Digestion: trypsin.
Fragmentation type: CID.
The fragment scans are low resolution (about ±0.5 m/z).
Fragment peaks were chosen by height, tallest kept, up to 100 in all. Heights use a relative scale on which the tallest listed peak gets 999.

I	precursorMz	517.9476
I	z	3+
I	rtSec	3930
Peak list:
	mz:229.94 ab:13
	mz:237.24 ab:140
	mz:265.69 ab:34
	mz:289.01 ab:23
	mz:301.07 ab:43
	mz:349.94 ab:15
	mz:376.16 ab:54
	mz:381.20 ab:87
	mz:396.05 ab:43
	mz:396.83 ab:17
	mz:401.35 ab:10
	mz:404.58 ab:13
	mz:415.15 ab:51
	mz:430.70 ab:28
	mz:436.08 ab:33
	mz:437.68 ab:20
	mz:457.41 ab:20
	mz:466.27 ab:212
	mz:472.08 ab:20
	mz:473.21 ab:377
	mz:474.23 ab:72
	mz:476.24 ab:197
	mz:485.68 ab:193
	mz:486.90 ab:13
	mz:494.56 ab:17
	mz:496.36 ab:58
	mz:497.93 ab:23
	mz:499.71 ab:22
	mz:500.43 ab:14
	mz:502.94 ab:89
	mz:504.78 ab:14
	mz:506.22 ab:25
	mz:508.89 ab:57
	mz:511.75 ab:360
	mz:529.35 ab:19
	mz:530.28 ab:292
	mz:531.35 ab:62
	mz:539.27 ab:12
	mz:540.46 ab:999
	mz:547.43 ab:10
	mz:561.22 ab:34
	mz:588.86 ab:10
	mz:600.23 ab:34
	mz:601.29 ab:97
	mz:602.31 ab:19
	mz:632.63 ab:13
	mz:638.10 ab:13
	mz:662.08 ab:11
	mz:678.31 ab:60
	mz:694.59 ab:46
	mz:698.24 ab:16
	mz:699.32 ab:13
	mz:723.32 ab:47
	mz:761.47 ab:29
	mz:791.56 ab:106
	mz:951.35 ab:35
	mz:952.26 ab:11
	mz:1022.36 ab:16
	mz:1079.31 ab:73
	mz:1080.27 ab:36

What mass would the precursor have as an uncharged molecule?
Result 1550.821 Da; calc: (m/z − 1.00728) × 3.

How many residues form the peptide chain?
Length: 10 residues.

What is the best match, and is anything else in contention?
(+229.16)-ESTMIC(+57.02)AGPK(+229.16)
Confidence: 0.99

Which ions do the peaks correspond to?
y2(2+) (237.24), y3(2+) (265.69), y4(2+) (301.07), y1 (376.16), y5(2+) (381.20), b5(2+) (396.05), y2 (473.21), y2 iso1 (474.23), b6(2+) (476.24), b7-H2O(2+) or y7(2+) (502.94), b7(2+) (511.75), y3 (530.28), b8(2+) (540.46), y4 (601.29), y4 iso1 (602.31), b4 (678.31), y5 (761.47), b6 (951.35), b6 iso1 (952.26), b7 (1022.36), b8 (1079.31), b8 iso1 (1080.27)